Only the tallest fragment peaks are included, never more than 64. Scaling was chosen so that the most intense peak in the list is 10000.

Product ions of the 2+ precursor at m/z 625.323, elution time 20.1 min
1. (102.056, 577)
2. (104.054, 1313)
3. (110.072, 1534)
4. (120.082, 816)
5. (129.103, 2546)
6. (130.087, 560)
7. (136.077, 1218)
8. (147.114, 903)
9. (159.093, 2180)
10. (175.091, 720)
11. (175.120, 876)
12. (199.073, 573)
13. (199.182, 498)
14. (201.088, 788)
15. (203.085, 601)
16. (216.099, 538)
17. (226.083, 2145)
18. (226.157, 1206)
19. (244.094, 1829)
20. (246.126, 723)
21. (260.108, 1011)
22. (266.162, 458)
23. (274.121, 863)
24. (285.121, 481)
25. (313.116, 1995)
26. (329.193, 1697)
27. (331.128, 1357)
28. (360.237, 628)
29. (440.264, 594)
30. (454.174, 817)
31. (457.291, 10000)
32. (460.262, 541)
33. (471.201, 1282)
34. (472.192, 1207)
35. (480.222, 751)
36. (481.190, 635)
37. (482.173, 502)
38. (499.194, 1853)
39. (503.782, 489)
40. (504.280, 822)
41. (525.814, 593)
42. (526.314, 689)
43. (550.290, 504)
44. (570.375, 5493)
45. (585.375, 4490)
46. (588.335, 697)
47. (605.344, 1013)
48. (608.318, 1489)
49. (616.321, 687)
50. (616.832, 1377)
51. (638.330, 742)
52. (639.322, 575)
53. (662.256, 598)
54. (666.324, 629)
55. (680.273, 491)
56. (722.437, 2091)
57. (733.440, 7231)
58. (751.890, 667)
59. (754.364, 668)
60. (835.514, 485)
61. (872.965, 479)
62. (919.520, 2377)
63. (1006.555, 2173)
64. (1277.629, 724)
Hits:
- ENSWYLPGRK [99%]
PTMs: none; Intensity explained: 58%; Backbone bonds with an ion: 7 of 9; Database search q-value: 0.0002; From protein: Glycerol-3-phosphate dehydrogenase [NAD(P)+] (gpsA, A0A4P6HQN9); Location: 44-53
Fragment assignments: 102.056 = a1, 129.103 = y1-H2O, 130.087 = y1-NH3, 136.077 = imm. Y, 147.114 = y1, 159.093 = imm. W, 216.099 = a2, 226.083 = b2-H2O, 244.094 = b2, 246.126 = int. SW-CO, 274.121 = int. SW, 313.116 = b3-H2O, 331.128 = b3, 360.237 = y3, 440.264 = y4-NH3, 457.291 = y4, 460.262 = y7++, 499.194 = b4-H2O, 503.782 = y8++, 570.375 = y5, 616.321 = p-H2O++, 662.256 = b5-H2O, 680.273 = b5, 733.440 = y6, 919.520 = y7, 1006.555 = y8

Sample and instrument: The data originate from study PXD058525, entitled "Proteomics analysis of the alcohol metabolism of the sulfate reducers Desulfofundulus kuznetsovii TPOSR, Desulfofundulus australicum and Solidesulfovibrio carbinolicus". The peptides result from digestion with trypsin. Recorded with HCD fragmentation (instrument: Orbitrap Exploris 480).